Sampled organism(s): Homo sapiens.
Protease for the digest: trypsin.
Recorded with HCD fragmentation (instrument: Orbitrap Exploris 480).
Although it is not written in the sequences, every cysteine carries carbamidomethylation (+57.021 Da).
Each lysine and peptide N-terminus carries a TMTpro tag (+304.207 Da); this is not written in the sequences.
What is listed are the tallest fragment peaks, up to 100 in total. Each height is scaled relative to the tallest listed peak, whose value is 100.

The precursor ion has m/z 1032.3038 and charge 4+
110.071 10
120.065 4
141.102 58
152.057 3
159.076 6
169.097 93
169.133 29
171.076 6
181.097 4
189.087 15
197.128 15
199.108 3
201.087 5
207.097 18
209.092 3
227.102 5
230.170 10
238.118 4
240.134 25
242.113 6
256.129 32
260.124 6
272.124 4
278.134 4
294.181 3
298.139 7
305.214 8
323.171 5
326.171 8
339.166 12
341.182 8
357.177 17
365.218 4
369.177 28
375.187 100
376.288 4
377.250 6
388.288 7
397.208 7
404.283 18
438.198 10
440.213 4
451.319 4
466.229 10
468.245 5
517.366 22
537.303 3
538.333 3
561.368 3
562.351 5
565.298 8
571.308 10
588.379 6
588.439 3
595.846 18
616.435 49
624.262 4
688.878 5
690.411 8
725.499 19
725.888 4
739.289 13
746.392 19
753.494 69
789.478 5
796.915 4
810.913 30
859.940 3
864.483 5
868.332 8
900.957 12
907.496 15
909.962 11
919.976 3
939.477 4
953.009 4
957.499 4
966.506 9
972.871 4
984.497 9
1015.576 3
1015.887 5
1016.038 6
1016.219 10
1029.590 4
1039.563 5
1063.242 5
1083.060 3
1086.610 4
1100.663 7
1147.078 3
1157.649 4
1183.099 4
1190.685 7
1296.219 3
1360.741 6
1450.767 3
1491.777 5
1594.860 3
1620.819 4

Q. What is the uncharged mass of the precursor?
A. (m/z − 1.00728) × 4 = 4125.186 Da.

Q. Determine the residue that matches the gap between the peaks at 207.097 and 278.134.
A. Observed difference: 71.037. Matching residue: alanine (A). Residue mass: 71.037.

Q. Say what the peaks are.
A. 375.187 [y4]; 169.097 [int AP]; 753.494 [b4]; 141.102 [int AP-28]; 616.435 [b3]; 256.129 [int PAS]; 810.913 [b12^2]; 169.133 [int PV-28]; 369.177 [int EAAP]; 240.134 [int AAP]; 517.366 [b2]; 746.392 [b11^2]; 725.499 [a4]; 595.846 [b8^2]; 404.283 [b1]; 207.097 [y2]; 357.177 [y4-18]; 907.496 [b19^3]; 197.128 [int PV]; 189.087 [y2-18]; 900.957 [b14-18^2]; 909.962 [b14^2]; 438.198 [int PPQD]; 571.308 [y6]; 466.229 [int PAAEP]; 110.071 [imm H]; 1016.219 [b22^3+i]; 966.506 [b15^2]; 305.214 [whole tag]; 565.298 [int PVEAAP]; 326.171 [int EPV]; 690.411 [int QKE]; 1190.685 [b8]; 397.208 [int PVEA]; 298.139 [int AEP]; 1016.038 [b16^2]; 1360.741 [b19^2]; 377.250 [b4^2]; 260.124 [y3-18]; 159.076 [int AS]; 201.087 [int EA]; 468.245 [int PVEAA]; 227.102 [int EP]; 864.483 [b18^3]; 789.478 [int VQKE]; 1039.563 [b23^3]; 323.171 [int PPQ]; 688.878 [b10^2]; 562.351 [int KE]; 1491.777 [b11]; 1063.242 [b24^3]; 1015.887 [b22^3]; 120.065 [y1]; 238.118 [int PAS-18]; 1620.819 [b12]; 278.134 [y3]; 181.097 [int PT-18]; 957.499 [b15-18^2]; 365.218 [int PVPA]; 272.124 [int EAA]; 624.262 [int PPQDGE]; 376.288 [a1]; 972.871 [b21^3]; 939.477 [y10]; 1296.219 [b18^2]; 294.181 [int PVP]; 199.108 [int PT]; 588.439 [a3]; 538.333 [b7^2]; 209.092 [int EP-18]; 561.368 [int QK]

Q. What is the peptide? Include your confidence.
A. VLVHPPQDGEDEPTLVQKEPVEAAPAAEPVPAST (prob. 99%)

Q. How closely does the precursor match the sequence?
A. Compared with the calculated m/z (1032.3015), the error amounts to +2.3 ppm.